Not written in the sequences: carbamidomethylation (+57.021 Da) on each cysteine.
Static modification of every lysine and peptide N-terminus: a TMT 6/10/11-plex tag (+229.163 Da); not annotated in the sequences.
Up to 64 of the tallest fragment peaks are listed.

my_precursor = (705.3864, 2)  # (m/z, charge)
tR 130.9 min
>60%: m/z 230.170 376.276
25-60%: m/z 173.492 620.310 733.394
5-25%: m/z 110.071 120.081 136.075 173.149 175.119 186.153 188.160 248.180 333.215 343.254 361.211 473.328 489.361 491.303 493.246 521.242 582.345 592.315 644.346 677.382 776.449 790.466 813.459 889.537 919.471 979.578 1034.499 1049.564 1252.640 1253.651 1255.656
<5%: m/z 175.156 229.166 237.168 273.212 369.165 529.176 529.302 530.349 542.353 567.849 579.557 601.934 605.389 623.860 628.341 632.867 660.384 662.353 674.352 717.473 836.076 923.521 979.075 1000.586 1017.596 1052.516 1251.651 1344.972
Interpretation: MCVIWDK - confident
Error: -2.1 ppm
Explained intensity: 54%
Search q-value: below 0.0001
Precursor neutral mass: 1408.758 Da
Fragment assignments: whole tag 230.17, a1 333.22, b1 361.21, y1 376.28, y2 491.30, a2 493.25, b2 521.24, a3 592.32, b3 620.31, y3 677.38, b4 733.39, y4 790.47, y5 889.54, b5 919.47, b6 1034.50, y6 1049.56

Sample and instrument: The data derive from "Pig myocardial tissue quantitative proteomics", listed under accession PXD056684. Taxon: Sus scrofa domesticus. Recorded for this sample: strain: Large White; material: myocardial tissue. Enzymatic digestion was performed using trypsin. The instrument was Orbitrap Fusion, and the fragmentation method was HCD.